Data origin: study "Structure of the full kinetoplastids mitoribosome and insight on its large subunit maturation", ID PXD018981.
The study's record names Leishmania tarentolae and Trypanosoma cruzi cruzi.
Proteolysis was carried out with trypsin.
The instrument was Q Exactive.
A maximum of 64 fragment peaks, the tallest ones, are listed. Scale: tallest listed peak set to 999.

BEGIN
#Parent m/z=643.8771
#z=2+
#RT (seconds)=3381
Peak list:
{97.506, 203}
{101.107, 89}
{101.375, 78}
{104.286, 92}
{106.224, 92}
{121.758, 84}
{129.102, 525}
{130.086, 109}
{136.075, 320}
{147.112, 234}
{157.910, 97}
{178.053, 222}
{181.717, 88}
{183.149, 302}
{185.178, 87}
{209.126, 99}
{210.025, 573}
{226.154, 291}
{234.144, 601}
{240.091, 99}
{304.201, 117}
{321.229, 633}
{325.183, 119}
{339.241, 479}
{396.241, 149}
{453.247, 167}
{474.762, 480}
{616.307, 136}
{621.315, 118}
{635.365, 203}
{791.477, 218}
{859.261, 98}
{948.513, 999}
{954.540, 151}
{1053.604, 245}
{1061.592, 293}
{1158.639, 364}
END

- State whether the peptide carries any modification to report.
  No modifications to list.

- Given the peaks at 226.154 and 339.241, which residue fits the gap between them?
  The gap amounts to 113.087; the matching residue is leucine or isoleucine (L/I) at residue mass 113.084.

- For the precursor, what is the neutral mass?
  Multiplying (m/z − 1.00728) by 2 gives a neutral mass of 1285.740 Da.

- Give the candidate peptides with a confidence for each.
  KPLPQVQYVSK
Estimated confidence: almost certain

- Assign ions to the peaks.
  m/z 147.112: y(1) +K
m/z 234.144: y(2) +S
m/z 948.513: y(8)
m/z 474.762: y(8)++
m/z 1061.592: y(9) +L
m/z 1158.639: y(10) +P
m/z 226.154: b(2) +KP
m/z 339.241: b(3) +L
m/z 791.477: b(7)
m/z 396.241: b(7)++
m/z 954.540: b(8) +Y
m/z 1053.604: b(9) +V
m/z 129.102: y(1)-H2O
m/z 130.086: y(1)-NH3
m/z 209.126: b(2)-NH3
m/z 321.229: b(3)-H2O
m/z 101.107: a(1)
m/z 635.365: precursor-NH3++
m/z 453.247: PQVQ internal
m/z 616.307: PQVQY internal
m/z 136.075: Imm-Y

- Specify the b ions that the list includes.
  b2, b3, b7, b8 and b9.

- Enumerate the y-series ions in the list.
  y1, y2, y8, y9 and y10.

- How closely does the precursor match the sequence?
  With a calculated m/z of 643.8770, the error comes to +0.2 ppm.

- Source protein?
  Uncharacterized protein (C3747_255g28, A0A2V2VQB6, Trypanosoma cruzi), residues 112 to 122; the same sequence is also encoded elsewhere (other genes: 1).